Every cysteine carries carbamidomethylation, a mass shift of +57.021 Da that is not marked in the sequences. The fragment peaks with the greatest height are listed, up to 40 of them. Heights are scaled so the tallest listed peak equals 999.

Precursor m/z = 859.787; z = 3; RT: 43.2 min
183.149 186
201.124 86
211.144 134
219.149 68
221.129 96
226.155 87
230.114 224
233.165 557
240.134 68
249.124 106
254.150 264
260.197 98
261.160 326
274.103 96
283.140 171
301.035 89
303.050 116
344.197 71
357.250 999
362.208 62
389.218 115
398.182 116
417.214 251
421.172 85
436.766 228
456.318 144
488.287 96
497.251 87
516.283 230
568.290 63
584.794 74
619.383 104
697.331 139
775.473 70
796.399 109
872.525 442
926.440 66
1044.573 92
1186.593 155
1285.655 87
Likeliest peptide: FLTQPYHVAEVFTGDPGVYVPLK
Confidence: 99%
Close rivals: none close
PTMs: none; Molecular formula: C124H181N27O33; Calculated monoisotopic mass: 2576.3315 Da; Intensity explained: 84%; Backbone bonds with an ion: 11 of 22; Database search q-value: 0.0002; Species: Vibrio anguillarum; Neutral mass: 2576.339 Da
Explained peaks: [(260.197, "y2 +LK"), (357.250, "y3 +P"), (456.318, "y4 +V"), (619.383, "y5 +Y"), (775.473, "y7 +GV"), (872.525, "y8 +P"), (436.766, "y8^2"), (1044.573, "y10 +GD"), (261.160, "b2 +FL"), (362.208, "b3 +T"), (1186.593, "b10"), (1285.655, "b11 +V"), (344.197, "b3-H2O"), (584.794, "b10-H2O^2"), (233.165, "a2"), (183.149, "PL-CO internal"), (211.144, "PL internal"), (221.129, "FT-CO internal"), (230.114, "TQ internal"), (249.124, "FT internal"), (254.150, "PGV internal"), (274.103, "TGD internal"), (398.182, "PYH internal"), (417.214, "PGVY internal"), (421.172, "FTGD internal"), (497.251, "PYHV internal"), (516.283, "PGVYV internal"), (568.290, "PYHVA internal"), (697.331, "PYHVAE internal")]

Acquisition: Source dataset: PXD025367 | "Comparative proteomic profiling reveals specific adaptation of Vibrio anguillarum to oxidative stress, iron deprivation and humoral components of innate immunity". Sample organism: Vibrio anguillarum. Protein digestion was performed with trypsin. Acquired on Q Exactive with HCD.